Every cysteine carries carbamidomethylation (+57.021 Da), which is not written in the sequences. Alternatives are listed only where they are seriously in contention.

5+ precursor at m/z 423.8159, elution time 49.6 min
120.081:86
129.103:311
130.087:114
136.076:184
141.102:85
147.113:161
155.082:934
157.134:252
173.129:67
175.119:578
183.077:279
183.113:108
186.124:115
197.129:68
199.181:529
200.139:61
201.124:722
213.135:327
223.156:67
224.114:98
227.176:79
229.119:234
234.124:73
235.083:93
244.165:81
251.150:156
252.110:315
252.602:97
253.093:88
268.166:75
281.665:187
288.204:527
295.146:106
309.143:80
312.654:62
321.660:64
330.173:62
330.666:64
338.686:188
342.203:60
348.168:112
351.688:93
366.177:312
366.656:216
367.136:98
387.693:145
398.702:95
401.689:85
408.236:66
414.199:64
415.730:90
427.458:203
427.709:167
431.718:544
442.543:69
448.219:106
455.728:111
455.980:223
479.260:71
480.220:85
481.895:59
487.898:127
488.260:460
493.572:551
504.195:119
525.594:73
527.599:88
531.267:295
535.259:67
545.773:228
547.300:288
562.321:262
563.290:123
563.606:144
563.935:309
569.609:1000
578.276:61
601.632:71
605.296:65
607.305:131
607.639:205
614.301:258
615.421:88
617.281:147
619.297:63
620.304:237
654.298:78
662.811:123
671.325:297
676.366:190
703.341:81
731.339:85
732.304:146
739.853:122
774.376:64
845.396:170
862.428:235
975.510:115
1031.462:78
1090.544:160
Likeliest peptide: [Gln->pyro-Glu]-QALIDLHNHDLGENHHLR
Est. probability: 0.99
Modified residues: cyclisation to pyroglutamate on the N-terminus
Theoretical neutral mass: 2114.0406 Da
Neutral mass: 2114.043 Da
Order not fixed by the main ion series: Q1-A2, G12-E13
Peak identities: 175.119 [y_1 +R]; 288.204 [y_2 +L]; 213.135 [y_3^2 +H]; 562.321 [y_4 +H]; 281.665 [y_4^2]; 676.366 [y_5 +N]; 338.686 [y_5^2]; 862.428 [y_7 +GE]; 431.718 [y_7^2]; 975.510 [y_8 +L]; 488.260 [y_8^2]; 1090.544 [y_9 +D]; 545.773 [y_9^2]; 614.301 [y_10^2 +H]; 671.325 [y_11^2 +N]; 739.853 [y_12^2 +H]; 493.572 [y_12^3]; 531.267 [y_13^3 +L]; 569.609 [y_14^3 +D]; 607.305 [y_15^3 +I]; 183.077 [b_2 +[Gln->pyro-Glu]-QA]; 408.236 [y_3-NH3]; 330.173 [y_5-NH3^2]; 845.396 [y_7-NH3]; 605.296 [y_10-H2O^2]; 662.811 [y_11-NH3^2]; 731.339 [y_12-NH3^2]; 155.082 [a_2]; 268.166 [a_3]; 199.181 [int. LI-CO]; 201.124 [int. ID-CO]; 223.156 [int. LH-CO]; 224.114 [int. HN-CO]; 227.176 [int. LI]; 229.119 [int. ID]; 251.150 [int. LH]; 252.110 [int. HN]; 253.093 [int. HD]; 342.203 [int. LID]; 366.177 [int. DLH]; 367.136 [int. NHD]; 414.199 [int. LGEN]; 479.260 [int. IDLH]; 480.220 [int. DLHN]; 504.195 [int. HNHD]; 607.639 [y_15^3 13C]

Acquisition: Sample species: Homo sapiens. Sample conditions: clinical group: histologically normal; time: fetal; material: liver; extract: basic reversed-phase peptide fractionation; method: basic reversed-phase fractionation, LTQ Orbitrap Elite; fraction: 11. The data were collected using HCD fragmentation.